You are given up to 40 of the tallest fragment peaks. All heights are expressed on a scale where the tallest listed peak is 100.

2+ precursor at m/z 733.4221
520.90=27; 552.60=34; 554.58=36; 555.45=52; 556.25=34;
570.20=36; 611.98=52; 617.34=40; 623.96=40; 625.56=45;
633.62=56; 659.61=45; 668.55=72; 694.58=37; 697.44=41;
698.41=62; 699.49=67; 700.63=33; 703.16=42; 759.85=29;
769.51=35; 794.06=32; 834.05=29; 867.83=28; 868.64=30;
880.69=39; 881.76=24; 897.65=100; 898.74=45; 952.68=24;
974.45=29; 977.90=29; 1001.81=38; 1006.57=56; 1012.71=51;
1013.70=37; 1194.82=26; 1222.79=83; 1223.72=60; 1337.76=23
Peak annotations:
y5	555.45
y6 +I	668.55
y7 +T	769.51
y8 +Q	897.65
y9 +D	1012.71
y11 +PL	1222.79
y11++	611.98
y12 +D	1337.76
b6	697.44
b11	1194.82
y8 13C	898.74
y9 13C	1013.70
y11 13C	1223.72
Peptide call: KDPLDQTIGLIPR (0.99)
Modifications: none
Chemical formula: C65H112N18O20
Bonds covered: 8 of 12
Measured neutral mass: 1464.830 Da

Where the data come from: enzyme=trypsin. The instrument used was LTQ Orbitrap Velos. The fragment scans are low resolution (about ±0.5 m/z).